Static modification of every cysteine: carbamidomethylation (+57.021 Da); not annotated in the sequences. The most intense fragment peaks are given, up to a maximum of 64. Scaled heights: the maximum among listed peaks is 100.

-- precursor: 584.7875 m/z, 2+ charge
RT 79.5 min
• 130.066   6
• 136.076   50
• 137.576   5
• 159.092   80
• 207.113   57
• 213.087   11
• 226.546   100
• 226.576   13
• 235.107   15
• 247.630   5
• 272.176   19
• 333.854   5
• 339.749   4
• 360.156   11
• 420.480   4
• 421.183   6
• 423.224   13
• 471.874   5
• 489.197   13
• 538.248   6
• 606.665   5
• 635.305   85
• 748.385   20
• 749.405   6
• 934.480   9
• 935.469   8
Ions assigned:
136.076,imm Y
159.092,imm W
207.113,a2
213.087,internal-PD
235.107,b2
360.156,internal-PDF
421.183,b3
423.224,y3
489.197,internal-PDFE
538.248,y4
635.305,y5
748.385,y6
934.480,y7
ID: AYWLPDFEK
Assignment confidence: 99%
Modified residues: none
Chemical formula: C58H77N11O15
Theoretical neutral mass: 1167.5601 Da
Error: +0.3 ppm
Bond coverage: 5 of 8
Protein: Peptide/nickel transport system substrate-binding protein (SAMN02745226_00411, A0A1M7S0N2)
Location: 496-504
Observed mass: 1167.560 Da

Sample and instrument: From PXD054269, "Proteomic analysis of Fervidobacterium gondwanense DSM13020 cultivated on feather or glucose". Organism(s): Fervidobacterium gondwanense DSM 13020. Recorded for this sample: strain: DSM 13020; genome: CP126501. Cleaved with trypsin. The mass spectrometer used for acquisition was Orbitrap Exploris 480.